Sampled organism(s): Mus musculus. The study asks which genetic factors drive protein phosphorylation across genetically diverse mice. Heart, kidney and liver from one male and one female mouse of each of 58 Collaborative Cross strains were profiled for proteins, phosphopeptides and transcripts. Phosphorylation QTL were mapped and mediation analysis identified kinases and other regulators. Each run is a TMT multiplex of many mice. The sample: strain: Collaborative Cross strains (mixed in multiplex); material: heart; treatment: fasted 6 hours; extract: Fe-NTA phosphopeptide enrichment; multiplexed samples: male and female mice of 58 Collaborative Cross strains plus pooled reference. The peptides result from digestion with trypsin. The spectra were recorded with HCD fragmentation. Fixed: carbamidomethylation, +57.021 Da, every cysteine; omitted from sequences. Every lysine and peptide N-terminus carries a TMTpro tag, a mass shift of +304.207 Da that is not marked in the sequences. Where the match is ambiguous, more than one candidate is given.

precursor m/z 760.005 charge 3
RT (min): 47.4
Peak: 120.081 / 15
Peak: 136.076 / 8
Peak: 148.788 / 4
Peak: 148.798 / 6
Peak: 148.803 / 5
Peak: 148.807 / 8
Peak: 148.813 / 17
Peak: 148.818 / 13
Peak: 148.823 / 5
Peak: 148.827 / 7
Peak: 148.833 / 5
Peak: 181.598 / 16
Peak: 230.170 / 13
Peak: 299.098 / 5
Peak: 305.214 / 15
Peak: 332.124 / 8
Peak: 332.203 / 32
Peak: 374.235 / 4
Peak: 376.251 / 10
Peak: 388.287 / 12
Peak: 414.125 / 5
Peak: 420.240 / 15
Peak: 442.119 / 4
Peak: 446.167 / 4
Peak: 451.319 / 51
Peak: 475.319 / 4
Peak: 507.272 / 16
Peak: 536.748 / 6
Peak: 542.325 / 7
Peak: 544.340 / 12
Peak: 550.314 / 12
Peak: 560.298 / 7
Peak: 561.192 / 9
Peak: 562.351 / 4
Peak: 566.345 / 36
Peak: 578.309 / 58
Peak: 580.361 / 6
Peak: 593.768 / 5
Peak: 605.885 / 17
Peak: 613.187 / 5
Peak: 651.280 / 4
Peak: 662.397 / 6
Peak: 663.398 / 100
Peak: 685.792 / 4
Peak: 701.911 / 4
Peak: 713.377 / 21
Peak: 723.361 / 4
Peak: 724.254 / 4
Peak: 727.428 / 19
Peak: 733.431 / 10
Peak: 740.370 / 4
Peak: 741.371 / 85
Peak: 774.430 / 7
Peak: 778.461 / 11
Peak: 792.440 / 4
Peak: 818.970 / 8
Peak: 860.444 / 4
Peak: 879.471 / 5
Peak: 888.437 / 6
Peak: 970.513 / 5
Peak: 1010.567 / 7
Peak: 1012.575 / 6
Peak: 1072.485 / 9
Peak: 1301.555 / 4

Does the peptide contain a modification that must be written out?
Yes: phosphorylation on S6.

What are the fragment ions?
451.319 y1 +K | 566.345 y2 +D | 663.398 y3 +P | 332.203 y3++ | 792.440 y4 +E | 879.471 y5 +S | 420.240 b1 +D | 507.272 b2 +S | 578.309 b3 +A | 741.371 b4 +Y | 888.437 b5 +F | 774.430 y4-H2O | 560.298 b3-H2O | 723.361 b4-H2O | 1072.485 b7-H3PO4 | 1301.555 b9-H3PO4 | 550.314 a3 | 713.377 a4 | 860.444 a5 | 120.081 Imm-F | 136.076 Imm-Y | 305.214 whole tag

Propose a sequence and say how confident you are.
DSAYFS[Phospho]DNDSEPDK - near certain, 99%